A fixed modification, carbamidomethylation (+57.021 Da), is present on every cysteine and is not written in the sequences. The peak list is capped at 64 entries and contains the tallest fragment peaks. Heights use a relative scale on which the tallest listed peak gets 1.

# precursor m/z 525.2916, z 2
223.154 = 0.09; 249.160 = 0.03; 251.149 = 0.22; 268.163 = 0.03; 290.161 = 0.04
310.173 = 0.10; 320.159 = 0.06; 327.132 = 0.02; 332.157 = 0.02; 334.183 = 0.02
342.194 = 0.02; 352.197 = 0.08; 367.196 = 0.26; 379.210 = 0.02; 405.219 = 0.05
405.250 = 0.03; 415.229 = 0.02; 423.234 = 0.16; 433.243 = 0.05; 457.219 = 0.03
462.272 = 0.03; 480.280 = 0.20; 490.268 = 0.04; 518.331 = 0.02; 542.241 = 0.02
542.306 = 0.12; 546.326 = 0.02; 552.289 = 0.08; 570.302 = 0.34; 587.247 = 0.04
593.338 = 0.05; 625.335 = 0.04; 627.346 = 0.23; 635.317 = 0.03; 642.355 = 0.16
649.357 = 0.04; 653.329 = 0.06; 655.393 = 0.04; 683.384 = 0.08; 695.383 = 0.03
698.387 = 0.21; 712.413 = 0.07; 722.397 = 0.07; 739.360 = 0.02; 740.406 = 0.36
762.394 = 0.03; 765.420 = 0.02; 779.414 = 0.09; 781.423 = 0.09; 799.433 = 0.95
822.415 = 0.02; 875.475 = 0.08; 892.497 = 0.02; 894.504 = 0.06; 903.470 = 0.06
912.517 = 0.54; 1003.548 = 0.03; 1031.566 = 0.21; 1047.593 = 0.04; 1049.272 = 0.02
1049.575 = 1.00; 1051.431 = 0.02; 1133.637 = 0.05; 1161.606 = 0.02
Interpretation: HLTAFLGYK
Est. probability: 99%
Formula: C51H76N12O12
Precursor mass error: -1.8 ppm
Cleavages seen: 8 of 8
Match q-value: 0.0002
Precursor neutral mass: 1048.569 Da
Cleavage: one end was not made by the enzyme
Order not fixed by the main ion series: none
Interpreted peaks: 223.15 is a2, 251.15 is b2, 310.17 is y2, 320.16 is internal TAF, 334.18 is b3-H2O, 342.19 is b6(2+), 352.20 is b3, 367.20 is y3, 405.22 is b4-H2O, 423.23 is b4, 433.24 is internal LTAF, 462.27 is y4-H2O, 480.28 is y4, 542.31 is a5, 552.29 is b5-H2O, 570.30 is b5, 627.35 is y5, 655.39 is a6, 683.38 is b6, 698.39 is y6, 712.41 is a7, 722.40 is b7-H2O, 740.41 is b7, 781.42 is y7-H2O, 799.43 is y7, 875.48 is a8, 894.50 is y8-H2O, 903.47 is b8, 912.52 is y8, 1049.58 is precursor

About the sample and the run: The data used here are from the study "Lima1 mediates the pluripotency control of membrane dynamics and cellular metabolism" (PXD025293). The sample was prepared from Mus musculus. Recorded for this sample: treatment: proximity-dependent biotinylation of Lima1 interactors; extract: anti-biotin antibody enrichment of biotinylated peptides. Protein digestion was performed with trypsin. For these measurements the instrument was timsTOF Pro. Peaks come from MaxQuant's processed lists, in which most multiply charged fragments are given as 1+.